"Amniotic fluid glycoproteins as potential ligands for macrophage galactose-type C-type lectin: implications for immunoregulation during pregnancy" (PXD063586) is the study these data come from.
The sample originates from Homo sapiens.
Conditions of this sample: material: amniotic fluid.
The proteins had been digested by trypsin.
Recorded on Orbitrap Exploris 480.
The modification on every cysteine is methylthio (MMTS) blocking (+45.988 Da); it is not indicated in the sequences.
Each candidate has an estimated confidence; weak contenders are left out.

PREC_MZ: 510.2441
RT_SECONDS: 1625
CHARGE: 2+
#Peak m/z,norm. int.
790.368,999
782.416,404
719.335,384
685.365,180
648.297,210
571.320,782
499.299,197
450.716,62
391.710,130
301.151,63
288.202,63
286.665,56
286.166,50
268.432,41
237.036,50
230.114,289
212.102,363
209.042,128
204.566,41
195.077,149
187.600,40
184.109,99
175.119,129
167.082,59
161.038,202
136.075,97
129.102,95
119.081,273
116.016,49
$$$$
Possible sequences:
- TQAACPNIR (secure)
Chemical formula: C40H70N14O13S2 | Explained intensity: 47% | Bonds covered: 6 of 8 | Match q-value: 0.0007 | Protein match: Mucin-5AC (MUC5AC, P98088) | Residues: 602-610 | Protein's organism: Homo sapiens | Observed mass: 1018.474 Da | Residues the ladder does not order: T1-Q2, P6-N7
Ion assignments:
m/z 175.119: y1
m/z 212.102: b2-H2O
m/z 230.114: b2
m/z 288.202: y2
m/z 301.151: b3
m/z 499.299: y4
m/z 648.297: y5
m/z 719.335: y6
m/z 790.368: y7